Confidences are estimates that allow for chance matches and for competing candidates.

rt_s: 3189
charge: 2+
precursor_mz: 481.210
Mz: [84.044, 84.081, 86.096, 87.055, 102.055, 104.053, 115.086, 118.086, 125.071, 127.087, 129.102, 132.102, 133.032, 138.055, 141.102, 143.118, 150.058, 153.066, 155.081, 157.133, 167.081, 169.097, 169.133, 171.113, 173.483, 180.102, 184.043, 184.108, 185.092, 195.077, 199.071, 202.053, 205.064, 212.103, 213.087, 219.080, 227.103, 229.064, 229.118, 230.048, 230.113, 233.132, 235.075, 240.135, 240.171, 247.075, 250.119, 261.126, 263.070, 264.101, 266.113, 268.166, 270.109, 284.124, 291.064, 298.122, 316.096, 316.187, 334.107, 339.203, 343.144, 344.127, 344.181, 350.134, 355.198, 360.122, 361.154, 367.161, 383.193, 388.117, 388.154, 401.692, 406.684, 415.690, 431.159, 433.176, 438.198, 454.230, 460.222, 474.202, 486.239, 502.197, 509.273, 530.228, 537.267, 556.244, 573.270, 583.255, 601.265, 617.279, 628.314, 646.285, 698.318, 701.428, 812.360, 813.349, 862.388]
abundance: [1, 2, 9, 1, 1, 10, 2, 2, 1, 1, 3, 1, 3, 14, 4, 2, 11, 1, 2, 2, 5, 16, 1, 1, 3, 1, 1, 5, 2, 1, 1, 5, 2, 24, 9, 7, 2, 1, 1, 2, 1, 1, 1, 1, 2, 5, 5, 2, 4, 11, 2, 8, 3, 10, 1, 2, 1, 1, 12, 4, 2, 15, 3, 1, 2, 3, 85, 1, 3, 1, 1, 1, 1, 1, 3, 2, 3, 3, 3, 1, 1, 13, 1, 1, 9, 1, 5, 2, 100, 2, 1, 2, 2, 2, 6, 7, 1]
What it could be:
- AM[+15.9949]DPAVPNM | 99%
Elemental formula: C39H64N10O14S2
Matched intensity: 76%
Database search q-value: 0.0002
From protein: Protein diaphanous homolog 1 (DIAPH1, O60610)
Protein positions: 247-255
Ion assignments: immonium N 87.055; immonium M 104.053; internal PA-28 141.102; internal AV-28 143.118; y1 150.058; b2-64 155.081; internal PA 169.097; internal AV 171.113; internal PN-28 184.108; internal DP-28 185.092; internal PN 212.103; internal DP 213.087; b2 219.080; internal M[+15.9949]D-28 235.075; y2-17 247.075; internal M[+15.9949]D 263.070; y2 264.101; internal PAV 268.166; b3-64 270.109; internal DPA 284.124; b3-18 316.096; b3 334.107; y3-18 343.144; y3-17 344.127; internal M[+15.9949]DP 360.122; y3 361.154; b4-64 367.161; internal DPAV 383.193; b4 431.159; b5-64 438.198; y4 460.222; a5 474.202; b5 502.197; b6-64 537.267; a6 573.270; b6-18 583.255; b6 601.265; y6 628.314; b7 698.318; b8 812.360

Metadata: The sample under study is from Homo sapiens. Sample conditions: run type: fraction series; strain: SK-N-MC expressing HLA-A*02:01; material: cells; health: Ewing sarcoma; treatment: interferon gamma; dose: 100 IU/mL; time: 24 h; extract: HLA class I peptides (bb7.2 immunoprecipitation); fraction: 6. Data were acquired on peptides that had not been treated with a protease. Instrument used: Orbitrap Fusion. Fragmentation used: HCD.